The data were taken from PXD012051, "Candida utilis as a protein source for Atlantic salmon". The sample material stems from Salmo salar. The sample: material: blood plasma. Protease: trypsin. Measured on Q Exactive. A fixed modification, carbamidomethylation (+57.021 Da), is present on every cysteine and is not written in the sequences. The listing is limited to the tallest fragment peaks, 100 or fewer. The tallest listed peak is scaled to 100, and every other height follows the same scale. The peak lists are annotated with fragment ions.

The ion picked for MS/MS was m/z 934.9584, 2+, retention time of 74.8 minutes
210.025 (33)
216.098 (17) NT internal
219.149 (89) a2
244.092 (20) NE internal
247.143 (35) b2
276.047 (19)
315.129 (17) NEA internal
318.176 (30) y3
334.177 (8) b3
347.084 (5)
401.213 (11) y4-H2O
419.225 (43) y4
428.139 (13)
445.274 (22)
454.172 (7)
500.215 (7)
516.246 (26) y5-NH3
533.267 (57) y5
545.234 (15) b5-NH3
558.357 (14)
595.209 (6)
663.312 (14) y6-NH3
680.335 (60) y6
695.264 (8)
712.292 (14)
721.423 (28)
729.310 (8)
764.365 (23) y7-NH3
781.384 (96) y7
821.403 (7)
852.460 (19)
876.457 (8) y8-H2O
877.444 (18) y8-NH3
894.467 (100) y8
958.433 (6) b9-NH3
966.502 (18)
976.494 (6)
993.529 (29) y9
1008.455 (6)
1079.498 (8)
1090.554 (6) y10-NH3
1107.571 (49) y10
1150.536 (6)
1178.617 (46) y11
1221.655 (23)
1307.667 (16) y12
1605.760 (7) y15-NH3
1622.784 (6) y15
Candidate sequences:
  FVSNNEANVLTFNTNGK, probability 99%
Calculated mass: 1867.9064 Da
Explained intensity: 75%
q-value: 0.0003